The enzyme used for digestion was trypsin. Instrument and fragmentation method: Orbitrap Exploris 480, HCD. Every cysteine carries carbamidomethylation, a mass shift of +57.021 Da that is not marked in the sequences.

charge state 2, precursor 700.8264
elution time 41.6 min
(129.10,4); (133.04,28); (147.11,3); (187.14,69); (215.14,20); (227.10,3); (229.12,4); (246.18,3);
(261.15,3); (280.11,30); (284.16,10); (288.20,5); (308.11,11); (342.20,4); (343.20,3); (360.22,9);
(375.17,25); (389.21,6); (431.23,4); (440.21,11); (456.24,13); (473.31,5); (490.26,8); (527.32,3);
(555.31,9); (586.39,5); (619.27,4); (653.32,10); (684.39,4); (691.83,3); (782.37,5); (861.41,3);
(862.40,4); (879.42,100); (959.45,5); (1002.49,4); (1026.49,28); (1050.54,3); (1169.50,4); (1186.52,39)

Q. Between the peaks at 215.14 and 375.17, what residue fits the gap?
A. With a residue mass of 160.03, cysteine (C) with carbamidomethylation matches the gap of 160.03.

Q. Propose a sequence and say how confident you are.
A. TICFPEYTGANK
Estimated probability: 0.99

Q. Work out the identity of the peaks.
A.
129.10 y1-H2O
133.04 imm C(cam)
147.11 y1
187.14 a2
215.14 b2
227.10 internal-PE
261.15 y2
280.11 internal-CF-CO
308.11 internal-CF
375.17 b3
389.21 y4
440.21 y8²⁺
490.26 y5
619.27 internal-PEYTGA
653.32 y6
691.83 prec-H2O²⁺
782.37 y7
861.41 y8-H2O
862.40 y8-NH3
879.42 y8
1026.49 y9
1169.50 y10-NH3
1186.52 y10

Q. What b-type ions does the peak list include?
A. b2 and b3.

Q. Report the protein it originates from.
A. Guanine nucleotide-binding protein G(i) subunit alpha-2 (GNAI2, P04899), residues 285 to 296.